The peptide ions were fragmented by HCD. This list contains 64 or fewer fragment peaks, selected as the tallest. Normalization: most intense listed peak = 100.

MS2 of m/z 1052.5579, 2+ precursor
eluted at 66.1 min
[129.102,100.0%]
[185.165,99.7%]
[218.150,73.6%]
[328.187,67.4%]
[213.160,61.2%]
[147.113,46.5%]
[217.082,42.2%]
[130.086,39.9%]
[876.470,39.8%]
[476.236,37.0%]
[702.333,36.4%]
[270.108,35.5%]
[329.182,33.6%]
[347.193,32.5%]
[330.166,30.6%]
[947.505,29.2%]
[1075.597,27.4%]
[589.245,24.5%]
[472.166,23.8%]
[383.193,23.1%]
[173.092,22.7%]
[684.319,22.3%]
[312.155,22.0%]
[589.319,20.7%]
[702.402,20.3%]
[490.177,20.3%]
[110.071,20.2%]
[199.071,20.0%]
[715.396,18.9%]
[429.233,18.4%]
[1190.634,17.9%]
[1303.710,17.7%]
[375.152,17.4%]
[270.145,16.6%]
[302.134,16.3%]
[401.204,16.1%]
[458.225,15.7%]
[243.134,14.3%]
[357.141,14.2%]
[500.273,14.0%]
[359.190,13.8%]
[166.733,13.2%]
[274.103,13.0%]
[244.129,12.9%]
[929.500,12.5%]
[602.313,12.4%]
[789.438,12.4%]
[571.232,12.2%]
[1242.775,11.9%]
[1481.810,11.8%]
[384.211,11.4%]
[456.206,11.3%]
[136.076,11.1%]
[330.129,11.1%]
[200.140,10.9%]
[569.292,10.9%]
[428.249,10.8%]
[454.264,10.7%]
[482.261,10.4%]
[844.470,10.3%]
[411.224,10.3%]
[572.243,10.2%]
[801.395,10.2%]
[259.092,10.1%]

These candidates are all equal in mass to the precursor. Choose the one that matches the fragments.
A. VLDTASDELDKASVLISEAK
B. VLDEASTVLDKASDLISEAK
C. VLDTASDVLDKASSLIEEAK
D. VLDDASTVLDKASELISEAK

The peptide is VLDTASDVLDKASSLIEEAK (C). The b and y ions that match come to 8 for A, 5 for B, 18 for C and 13 for D.

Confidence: 0.99
Explained peaks: 129.102 (y1-18) | 130.086 (y1-17) | 147.113 (y1) | 173.092 (int. TA) | 185.165 (a2) | 199.071 (int. DT-18) | 200.140 (y2-18) | 213.160 (b2) | 217.082 (int. DT) | 218.150 (y2) | 243.134 (int. IE) | 244.129 (int. DK) | 259.092 (int. EE) | 274.103 (int. ASD) | 302.134 (int. SDV) | 328.187 (b3) | 329.182 (y3-18) | 330.129 (int. EEA) | 330.166 (y3-17) | 347.193 (y3) | 359.190 (int. ASSL) | 375.152 (int. DTAS) | 401.204 (int. LDTA) | 411.224 (b4-18) | 428.249 (int. LDKA) | 429.233 (b4) | 458.225 (y4-18) | 476.236 (y4) | 482.261 (b5-18) | 500.273 (b5) | 569.292 (b6-18) | 589.319 (y5) | 684.319 (b7-18) | 702.333 (b7) | 702.402 (y6) | 789.438 (y7) | 801.395 (b8) | 876.470 (y8) | 929.500 (y9-18) | 947.505 (y9) | 1075.597 (y10) | 1190.634 (y11) | 1303.710 (y12)